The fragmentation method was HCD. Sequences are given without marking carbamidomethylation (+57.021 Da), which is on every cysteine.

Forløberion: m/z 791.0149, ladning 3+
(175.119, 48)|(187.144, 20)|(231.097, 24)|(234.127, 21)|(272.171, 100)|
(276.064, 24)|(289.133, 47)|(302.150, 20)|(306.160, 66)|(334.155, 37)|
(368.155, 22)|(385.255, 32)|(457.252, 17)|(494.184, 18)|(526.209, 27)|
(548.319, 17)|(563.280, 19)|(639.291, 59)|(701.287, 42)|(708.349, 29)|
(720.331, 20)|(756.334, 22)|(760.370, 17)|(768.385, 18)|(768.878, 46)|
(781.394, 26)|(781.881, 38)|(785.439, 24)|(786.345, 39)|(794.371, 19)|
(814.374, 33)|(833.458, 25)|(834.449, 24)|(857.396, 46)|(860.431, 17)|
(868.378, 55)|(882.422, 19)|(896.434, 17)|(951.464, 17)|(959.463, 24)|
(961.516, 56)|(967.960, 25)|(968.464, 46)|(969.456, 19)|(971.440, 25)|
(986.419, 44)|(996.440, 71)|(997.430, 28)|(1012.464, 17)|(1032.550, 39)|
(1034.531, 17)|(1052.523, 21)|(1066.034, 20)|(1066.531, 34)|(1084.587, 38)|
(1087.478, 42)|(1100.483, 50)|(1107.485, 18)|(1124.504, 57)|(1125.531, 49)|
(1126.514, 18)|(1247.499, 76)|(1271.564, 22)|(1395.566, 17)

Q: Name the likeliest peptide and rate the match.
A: HDCILFANEFQQCCYLPR (prob. 0.99)

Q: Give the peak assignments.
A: 175.119 -> y1, 272.171 -> y2, 385.255 -> y3, 526.209 -> b4, 548.319 -> y4, 639.291 -> b5, 708.349 -> y5, 857.396 -> b7, 868.378 -> y6, 971.440 -> b8, 996.440 -> y7, 1100.483 -> b9, 1124.504 -> y8, 1271.564 -> y9